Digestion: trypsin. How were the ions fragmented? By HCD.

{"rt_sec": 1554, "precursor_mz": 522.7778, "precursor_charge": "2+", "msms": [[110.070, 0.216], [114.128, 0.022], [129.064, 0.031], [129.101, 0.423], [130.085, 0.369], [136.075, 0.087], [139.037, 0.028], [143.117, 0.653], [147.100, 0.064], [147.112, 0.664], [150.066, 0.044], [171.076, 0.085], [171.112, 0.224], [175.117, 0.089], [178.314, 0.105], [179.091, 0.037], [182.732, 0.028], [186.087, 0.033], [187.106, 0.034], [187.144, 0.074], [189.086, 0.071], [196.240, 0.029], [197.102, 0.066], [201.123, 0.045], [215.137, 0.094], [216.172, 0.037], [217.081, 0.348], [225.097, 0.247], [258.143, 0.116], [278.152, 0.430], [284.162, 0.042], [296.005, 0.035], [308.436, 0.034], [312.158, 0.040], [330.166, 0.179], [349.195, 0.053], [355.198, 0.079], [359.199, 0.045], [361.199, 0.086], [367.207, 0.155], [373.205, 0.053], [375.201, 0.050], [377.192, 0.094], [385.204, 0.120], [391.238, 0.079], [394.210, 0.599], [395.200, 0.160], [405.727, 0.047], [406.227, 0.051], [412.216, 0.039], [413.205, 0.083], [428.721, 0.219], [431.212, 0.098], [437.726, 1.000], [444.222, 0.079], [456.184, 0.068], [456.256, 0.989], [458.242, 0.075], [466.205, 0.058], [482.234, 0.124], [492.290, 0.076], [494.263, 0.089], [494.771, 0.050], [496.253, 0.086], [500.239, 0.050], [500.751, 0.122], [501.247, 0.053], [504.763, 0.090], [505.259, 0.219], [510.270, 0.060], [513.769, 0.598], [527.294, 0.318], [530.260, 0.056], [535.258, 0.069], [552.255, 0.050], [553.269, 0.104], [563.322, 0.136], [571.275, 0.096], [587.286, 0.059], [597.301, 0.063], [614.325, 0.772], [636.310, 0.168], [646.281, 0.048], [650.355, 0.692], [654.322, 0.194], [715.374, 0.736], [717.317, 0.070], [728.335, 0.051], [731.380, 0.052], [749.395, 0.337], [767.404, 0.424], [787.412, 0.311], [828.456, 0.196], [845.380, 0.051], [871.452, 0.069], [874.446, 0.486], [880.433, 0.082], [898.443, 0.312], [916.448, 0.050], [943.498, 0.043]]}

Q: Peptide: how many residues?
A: Residue count: 10.

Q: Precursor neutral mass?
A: (m/z − 1.00728) × 2 = 1043.541 Da.

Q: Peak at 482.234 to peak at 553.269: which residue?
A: Observed 71.035, residue mass 71.037, matched to alanine (A).

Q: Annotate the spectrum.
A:
* 147.112 = y1
* 278.152 = y2
* 391.238 = y3
* 492.290 = y4
* 563.322 = y5
* 650.355 = y6
* 787.412 = y7
* 394.210 = y7++
* 874.446 = y8
* 437.726 = y8++
* 494.263 = y9++
* 171.112 = b2
* 258.143 = b3
* 395.200 = b4
* 482.234 = b5
* 553.269 = b6
* 654.322 = b7
* 767.404 = b8
* 898.443 = b9
* 129.101 = y1-H2O
* 130.085 = y1-NH3
* 385.204 = y7-H2O++
* 428.721 = y8-H2O++
* 377.192 = b4-H2O
* 535.258 = b6-H2O
* 636.310 = b7-H2O
* 749.395 = b8-H2O
* 375.201 = b8-H2O++
* 880.433 = b9-H2O
* 143.117 = a2
* 367.207 = a4
* 513.769 = precursor-H2O++
* 187.144 = int(TL-CO)
* 197.102 = int(SH-CO)
* 201.123 = int(LS)
* 215.137 = int(TL)
* 225.097 = int(SH)
* 373.205 = int(SATL)
* 110.070 = immonium H

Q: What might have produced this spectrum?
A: GLSHSATLMK [99%]

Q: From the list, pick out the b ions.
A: b2, b3, b4, b5, b6, b7, b8 and b9.

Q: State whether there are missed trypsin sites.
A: No site was missed.

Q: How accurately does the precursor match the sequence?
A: The error is -2.2 ppm, given a calculated m/z of 522.7790.